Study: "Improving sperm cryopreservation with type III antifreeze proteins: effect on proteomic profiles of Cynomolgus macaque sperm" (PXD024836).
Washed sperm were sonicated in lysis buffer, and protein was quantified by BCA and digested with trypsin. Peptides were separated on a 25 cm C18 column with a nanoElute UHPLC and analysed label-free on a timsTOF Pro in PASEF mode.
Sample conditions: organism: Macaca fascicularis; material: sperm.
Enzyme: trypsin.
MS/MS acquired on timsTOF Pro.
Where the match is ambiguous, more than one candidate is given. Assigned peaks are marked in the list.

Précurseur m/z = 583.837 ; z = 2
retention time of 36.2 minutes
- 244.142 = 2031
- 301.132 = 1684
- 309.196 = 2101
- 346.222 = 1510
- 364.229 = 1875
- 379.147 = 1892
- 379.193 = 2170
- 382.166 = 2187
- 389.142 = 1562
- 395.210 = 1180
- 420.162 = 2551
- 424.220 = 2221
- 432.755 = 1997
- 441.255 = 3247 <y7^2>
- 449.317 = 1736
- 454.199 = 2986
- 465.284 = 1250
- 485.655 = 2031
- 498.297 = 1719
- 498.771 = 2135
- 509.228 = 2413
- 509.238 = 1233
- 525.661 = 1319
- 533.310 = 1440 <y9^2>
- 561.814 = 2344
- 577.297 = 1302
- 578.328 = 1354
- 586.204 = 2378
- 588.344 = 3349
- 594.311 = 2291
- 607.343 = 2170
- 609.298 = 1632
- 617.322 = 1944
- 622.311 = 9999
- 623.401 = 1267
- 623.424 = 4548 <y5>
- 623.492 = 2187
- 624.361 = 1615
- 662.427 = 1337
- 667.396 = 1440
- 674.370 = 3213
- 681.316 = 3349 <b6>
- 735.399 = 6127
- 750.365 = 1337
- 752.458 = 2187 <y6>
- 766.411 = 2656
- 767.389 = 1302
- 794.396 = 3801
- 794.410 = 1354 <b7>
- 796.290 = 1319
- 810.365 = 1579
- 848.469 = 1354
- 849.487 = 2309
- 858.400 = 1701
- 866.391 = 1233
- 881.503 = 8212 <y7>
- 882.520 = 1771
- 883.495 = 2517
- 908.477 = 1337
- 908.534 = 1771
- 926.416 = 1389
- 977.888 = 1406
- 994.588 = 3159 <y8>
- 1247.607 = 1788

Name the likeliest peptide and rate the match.
TALEEHLILK (near certain, 99%)

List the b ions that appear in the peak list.
b6 and b7.

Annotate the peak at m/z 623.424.
The m/z 623.424 peak is y5, meaning the last 5 residues (HLILK), charge 1+.

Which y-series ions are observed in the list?
y5, y6, y7, y8 and y9.